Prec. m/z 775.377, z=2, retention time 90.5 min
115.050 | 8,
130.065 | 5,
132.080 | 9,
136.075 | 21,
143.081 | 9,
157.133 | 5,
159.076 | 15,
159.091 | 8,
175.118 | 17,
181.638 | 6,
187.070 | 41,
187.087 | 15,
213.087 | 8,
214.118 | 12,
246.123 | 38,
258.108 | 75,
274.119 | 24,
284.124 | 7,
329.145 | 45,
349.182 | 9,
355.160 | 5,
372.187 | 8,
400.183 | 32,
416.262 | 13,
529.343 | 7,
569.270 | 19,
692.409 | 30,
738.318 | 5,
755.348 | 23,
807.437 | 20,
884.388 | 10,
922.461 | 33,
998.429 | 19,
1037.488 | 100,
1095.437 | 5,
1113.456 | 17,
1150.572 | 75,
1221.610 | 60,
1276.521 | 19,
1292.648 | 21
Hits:
1. DAAAAIDDDYLGAIR | 0.99
Mods: none; Intensity explained: 71%; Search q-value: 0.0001; Neutral mass: 1548.739 Da; Termini: one end was not made by the enzyme
What each peak is:
175.12 y1
416.26 y4
529.34 y5
692.41 y6
807.44 y7
922.46 y8
1037.49 y9
1150.57 y10
1221.61 y11
1292.65 y12
187.07 b2
258.11 b3
329.15 b4
400.18 b5
159.08 a2
372.19 a5
143.08 internal AA
214.12 internal AAA
136.08 immonium Y

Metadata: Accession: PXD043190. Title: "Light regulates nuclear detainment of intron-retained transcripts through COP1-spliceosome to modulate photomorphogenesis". The material is from Arabidopsis thaliana. The proteins underwent trypsin digestion. Acquired on Orbitrap Fusion with HCD.